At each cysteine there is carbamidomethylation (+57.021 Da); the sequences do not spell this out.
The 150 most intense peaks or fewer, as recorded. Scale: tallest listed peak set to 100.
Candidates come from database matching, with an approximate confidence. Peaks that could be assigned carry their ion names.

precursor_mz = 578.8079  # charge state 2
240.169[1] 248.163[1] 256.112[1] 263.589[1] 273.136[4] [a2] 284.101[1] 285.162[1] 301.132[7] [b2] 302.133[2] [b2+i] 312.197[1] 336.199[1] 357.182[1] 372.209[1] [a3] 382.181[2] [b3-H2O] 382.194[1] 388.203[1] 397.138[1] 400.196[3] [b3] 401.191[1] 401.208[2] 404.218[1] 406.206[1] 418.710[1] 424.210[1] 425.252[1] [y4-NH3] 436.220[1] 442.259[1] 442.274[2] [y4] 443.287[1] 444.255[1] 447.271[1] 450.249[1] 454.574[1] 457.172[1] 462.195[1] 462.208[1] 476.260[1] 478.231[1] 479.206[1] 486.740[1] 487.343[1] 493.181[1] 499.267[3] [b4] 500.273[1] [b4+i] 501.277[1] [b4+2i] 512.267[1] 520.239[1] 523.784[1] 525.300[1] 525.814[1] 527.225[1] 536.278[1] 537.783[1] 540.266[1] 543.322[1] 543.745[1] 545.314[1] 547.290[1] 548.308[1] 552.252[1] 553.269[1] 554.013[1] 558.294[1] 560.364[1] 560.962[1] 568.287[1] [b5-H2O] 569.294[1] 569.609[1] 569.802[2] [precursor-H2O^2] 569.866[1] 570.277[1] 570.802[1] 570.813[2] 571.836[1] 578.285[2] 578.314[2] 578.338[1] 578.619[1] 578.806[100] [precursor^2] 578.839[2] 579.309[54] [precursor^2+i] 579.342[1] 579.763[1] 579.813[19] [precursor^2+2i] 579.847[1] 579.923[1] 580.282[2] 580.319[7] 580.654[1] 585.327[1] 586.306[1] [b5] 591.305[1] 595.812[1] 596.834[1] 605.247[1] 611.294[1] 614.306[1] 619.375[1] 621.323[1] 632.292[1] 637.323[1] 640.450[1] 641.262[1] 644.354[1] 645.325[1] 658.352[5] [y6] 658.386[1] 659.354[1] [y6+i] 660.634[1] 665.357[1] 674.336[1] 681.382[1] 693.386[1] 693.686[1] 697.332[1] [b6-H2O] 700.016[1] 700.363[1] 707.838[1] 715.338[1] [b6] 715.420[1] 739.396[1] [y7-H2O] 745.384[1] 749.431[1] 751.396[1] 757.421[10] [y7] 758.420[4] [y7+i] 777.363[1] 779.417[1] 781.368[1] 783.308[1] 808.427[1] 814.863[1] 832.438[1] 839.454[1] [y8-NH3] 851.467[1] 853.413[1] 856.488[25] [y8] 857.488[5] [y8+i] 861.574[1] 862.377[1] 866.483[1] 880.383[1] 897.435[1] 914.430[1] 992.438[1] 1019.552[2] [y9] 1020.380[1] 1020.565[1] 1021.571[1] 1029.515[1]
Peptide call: HYVVSEPLGR 0.99
PTMs: none; Chemical formula: C52H81N15O15; Theoretical neutral mass: 1155.6037 Da; Precursor error: -2.1 ppm; Explained intensity: 74%; Bonds covered: 6 of 9; Measured neutral mass: 1155.601 Da; Termini: one end was not made by the enzyme; Residues the ladder does not order: P7-R10

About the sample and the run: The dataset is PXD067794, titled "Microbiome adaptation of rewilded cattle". The sample under study is from Bos taurus. Sample conditions: material: feces; setting: rewilded free-ranging herd, forest and coastal foraging; extract: microbial cell protein, in-gel tryptic digest. Digested with trypsin. Recorded on timsTOF Pro.